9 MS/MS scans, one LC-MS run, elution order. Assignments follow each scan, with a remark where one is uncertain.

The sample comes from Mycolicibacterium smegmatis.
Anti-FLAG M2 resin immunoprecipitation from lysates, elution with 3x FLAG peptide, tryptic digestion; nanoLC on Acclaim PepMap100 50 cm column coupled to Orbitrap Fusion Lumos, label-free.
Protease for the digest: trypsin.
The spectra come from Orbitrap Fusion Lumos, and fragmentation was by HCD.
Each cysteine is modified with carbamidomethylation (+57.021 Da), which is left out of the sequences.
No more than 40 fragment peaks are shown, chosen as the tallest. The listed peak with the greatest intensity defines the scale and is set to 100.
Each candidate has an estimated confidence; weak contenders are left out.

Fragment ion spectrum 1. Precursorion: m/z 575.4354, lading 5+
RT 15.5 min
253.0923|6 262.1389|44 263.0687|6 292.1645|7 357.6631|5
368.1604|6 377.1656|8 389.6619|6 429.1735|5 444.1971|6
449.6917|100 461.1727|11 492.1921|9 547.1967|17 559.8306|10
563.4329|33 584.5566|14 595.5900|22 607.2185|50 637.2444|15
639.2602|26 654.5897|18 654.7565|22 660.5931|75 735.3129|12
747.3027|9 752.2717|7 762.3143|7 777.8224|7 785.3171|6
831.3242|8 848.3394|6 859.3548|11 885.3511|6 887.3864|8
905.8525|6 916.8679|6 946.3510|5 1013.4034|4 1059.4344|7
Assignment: no reliable match
Neutral mass: 2872.141 Da

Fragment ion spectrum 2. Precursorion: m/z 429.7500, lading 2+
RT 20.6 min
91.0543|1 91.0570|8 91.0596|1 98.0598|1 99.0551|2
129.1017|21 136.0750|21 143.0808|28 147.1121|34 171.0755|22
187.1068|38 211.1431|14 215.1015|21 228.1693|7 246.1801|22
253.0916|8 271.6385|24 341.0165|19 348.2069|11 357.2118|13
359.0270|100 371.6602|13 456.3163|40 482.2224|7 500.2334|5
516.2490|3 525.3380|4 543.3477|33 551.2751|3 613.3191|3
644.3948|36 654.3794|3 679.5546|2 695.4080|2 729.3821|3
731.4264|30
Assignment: AAELDLVK (confidence 70%)
Neutral mass: 857.485 Da
Peak assignments:
  147.1121 y1
  246.1801 y2
  143.0808 b2
  500.2334 b5
  613.3191 b6
  129.1017 y1-H2O
  228.1693 y2-H2O
  482.2224 b5-H2O

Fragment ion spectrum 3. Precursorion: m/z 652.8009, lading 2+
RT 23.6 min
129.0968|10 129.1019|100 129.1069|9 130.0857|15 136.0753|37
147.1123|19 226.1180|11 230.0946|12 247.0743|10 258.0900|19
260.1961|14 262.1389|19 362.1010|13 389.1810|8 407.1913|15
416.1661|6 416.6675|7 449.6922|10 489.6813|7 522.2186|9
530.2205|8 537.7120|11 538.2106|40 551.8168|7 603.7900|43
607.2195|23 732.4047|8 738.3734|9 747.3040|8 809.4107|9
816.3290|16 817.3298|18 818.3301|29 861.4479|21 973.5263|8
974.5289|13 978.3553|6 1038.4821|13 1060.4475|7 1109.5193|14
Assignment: not identified
Neutral mass: 1303.587 Da

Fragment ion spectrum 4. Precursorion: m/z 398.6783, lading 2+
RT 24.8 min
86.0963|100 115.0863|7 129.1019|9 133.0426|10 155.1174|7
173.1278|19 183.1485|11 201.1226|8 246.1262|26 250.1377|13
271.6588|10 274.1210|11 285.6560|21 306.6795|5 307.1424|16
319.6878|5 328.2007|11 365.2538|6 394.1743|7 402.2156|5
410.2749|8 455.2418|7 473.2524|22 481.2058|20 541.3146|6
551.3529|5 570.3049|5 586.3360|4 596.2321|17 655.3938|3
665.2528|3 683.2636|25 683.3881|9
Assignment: SNTEAM[+15.9949]K (confidence 50%)
Neutral mass: 795.342 Da
Peak assignments:
  129.1019 y1-H2O

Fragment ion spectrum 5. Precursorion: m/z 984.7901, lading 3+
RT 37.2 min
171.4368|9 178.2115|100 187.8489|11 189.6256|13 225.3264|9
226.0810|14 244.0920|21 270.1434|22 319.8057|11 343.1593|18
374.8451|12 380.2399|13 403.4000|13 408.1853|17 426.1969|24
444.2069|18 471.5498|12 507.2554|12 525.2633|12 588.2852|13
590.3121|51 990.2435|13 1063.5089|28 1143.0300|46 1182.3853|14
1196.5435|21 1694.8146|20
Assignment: not identified
Neutral mass: 2951.348 Da

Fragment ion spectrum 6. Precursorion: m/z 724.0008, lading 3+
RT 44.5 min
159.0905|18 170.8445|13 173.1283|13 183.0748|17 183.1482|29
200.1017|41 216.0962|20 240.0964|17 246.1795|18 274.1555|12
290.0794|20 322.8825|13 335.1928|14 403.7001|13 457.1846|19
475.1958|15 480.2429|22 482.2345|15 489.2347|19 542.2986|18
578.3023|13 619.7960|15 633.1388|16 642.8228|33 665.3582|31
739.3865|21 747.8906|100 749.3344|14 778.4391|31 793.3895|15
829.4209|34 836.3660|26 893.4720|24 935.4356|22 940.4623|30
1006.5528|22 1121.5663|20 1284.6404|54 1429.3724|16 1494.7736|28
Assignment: no confident match
Neutral mass: 2168.981 Da

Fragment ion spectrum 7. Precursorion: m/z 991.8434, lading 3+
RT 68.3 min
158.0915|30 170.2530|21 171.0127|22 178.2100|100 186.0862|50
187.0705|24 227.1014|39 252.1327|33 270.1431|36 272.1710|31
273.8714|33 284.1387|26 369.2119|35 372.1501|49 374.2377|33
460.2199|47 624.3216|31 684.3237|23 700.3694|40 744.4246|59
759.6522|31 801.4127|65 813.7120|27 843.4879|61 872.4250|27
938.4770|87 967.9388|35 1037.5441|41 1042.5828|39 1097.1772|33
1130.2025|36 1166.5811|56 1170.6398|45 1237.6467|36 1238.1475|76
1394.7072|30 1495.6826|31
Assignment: unidentified
Neutral mass: 2972.508 Da

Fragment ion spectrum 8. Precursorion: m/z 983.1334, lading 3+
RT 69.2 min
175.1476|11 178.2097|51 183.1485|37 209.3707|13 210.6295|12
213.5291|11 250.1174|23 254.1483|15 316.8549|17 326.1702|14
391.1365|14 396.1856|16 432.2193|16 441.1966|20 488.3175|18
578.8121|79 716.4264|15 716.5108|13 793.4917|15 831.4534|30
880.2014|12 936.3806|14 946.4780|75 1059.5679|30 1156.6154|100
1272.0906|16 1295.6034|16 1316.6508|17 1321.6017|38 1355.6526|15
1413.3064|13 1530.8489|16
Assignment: unknown
Neutral mass: 2946.378 Da

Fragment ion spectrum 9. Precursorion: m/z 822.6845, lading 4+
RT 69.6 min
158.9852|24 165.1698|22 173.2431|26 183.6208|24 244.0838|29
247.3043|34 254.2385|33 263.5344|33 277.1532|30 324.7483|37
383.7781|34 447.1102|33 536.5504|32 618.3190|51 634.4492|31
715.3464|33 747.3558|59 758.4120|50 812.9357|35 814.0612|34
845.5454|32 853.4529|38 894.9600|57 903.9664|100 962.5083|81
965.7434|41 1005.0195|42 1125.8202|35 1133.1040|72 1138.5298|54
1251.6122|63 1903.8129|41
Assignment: no reliable match
Neutral mass: 3286.709 Da